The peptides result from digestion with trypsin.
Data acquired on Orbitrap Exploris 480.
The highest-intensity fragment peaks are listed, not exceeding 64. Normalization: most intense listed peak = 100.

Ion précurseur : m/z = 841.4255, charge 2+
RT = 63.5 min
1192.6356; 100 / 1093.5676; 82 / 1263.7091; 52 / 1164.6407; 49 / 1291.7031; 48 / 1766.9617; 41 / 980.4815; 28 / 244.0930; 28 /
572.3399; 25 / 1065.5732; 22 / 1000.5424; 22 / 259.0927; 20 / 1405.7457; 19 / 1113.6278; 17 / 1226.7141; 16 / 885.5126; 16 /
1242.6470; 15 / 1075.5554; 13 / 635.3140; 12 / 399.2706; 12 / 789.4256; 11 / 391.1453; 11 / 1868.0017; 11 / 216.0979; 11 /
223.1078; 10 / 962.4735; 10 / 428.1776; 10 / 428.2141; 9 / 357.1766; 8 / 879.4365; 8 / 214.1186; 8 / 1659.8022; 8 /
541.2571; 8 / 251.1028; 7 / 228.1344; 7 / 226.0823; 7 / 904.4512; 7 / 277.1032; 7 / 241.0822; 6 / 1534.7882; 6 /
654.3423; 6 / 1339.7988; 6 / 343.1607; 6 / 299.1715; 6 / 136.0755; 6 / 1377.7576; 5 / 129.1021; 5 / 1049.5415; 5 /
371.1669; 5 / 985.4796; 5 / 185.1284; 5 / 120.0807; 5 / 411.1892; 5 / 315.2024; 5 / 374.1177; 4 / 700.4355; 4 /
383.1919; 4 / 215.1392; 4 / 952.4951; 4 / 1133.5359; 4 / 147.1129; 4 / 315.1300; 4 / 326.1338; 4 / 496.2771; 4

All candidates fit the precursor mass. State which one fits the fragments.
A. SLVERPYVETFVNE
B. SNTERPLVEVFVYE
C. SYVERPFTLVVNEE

Best fit: C
Matching b and y ions: 1 for A, 1 for B and 11 for C.

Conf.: 99%
Peak assignments: 120.0807 (imm(F)), 136.0755 (imm(Y)), 214.1186 (internal-VN), 215.1392 (internal-TL), 216.0979 (internal-NE-CO), 223.1078 (a2), 226.0823 (internal-NE-H2O), 244.0930 (internal-NE), 251.1028 (b2), 259.0927 (y2-H2O), 277.1032 (y2), 343.1607 (internal-VNE), 374.1177 (y3-NH3), 391.1453 (y3), 635.3140 (b5), 879.4365 (b7), 962.4735 (b8-H2O), 980.4815 (b8), 1065.5732 (a9), 1075.5554 (b9-H2O), 1093.5676 (b9), 1164.6407 (a10), 1192.6356 (b10), 1263.7091 (a11), 1291.7031 (b11), 1377.7576 (a12), 1405.7457 (b12), 1534.7882 (b13)